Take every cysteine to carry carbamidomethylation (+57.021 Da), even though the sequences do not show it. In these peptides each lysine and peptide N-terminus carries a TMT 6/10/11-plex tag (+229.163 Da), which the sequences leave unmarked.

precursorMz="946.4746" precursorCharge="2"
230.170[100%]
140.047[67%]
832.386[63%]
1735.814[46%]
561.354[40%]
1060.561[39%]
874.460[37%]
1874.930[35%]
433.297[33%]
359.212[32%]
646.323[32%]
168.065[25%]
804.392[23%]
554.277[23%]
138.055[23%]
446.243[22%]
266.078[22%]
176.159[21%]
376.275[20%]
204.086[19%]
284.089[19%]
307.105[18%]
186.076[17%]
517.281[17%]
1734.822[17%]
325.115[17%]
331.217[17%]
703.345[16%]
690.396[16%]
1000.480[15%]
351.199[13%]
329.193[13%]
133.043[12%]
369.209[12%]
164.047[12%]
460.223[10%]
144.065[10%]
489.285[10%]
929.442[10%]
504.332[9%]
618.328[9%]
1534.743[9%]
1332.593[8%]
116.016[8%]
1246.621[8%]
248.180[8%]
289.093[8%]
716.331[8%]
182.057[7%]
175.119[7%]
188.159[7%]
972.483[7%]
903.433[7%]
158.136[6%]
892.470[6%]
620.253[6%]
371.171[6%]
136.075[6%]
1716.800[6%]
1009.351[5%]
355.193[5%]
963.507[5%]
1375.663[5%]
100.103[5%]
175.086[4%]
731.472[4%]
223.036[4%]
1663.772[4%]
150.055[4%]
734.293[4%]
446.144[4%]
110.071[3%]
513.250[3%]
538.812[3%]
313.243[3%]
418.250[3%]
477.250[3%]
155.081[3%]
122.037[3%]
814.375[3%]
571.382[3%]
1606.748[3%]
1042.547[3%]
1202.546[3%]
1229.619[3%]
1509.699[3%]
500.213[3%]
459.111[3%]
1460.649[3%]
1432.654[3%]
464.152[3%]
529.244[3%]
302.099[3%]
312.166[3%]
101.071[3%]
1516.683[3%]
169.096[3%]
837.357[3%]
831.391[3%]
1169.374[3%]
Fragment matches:
ion	m/z
y1 +K	376.275
y2 +G	433.297
y3 +A	504.332
y4 +G	561.354
y5 +E	690.396
y6 +W[Oxidation]	892.470
y7 +A	963.507
y8 +P	1060.561
y10 +GE	1246.621
y11 +E	1375.663
b1 +E	359.212
b2 +S	446.243
b3 +A	517.281
b4 +E	646.323
b5 +G	703.345
b6 +E	832.386
b7 +P	929.442
b8 +A	1000.480
b9 +W[Oxidation]	1202.546
b13	1516.683
y6-H2O	874.460
y8-H2O	1042.547
b6-H2O	814.375
a1	331.217
a2	418.250
a3	489.285
a4	618.328
a6	804.392
a8	972.483
int. PAW[Oxidation]	371.171
int. EPAW[Oxidation]	500.213
whole tag	230.170
ID: ESAEGEPAW[Oxidation]EGAGK
ID confidence: very likely
PTMs: oxidation on W9
Theoretical neutral mass: 1890.9365 Da
Cleavages seen: 13 of 13
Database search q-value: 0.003
Order not fixed by the main ion series: none

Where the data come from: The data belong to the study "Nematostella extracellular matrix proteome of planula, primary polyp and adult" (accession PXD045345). Derived from Nematostella vectensis. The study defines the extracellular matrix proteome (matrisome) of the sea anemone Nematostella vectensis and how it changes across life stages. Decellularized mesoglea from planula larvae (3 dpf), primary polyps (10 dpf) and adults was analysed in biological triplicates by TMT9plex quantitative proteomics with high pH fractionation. Sample conditions: material: decellularized mesoglea (extracellular matrix). Enzyme used for proteolysis: trypsin. The spectra were recorded on Q Exactive.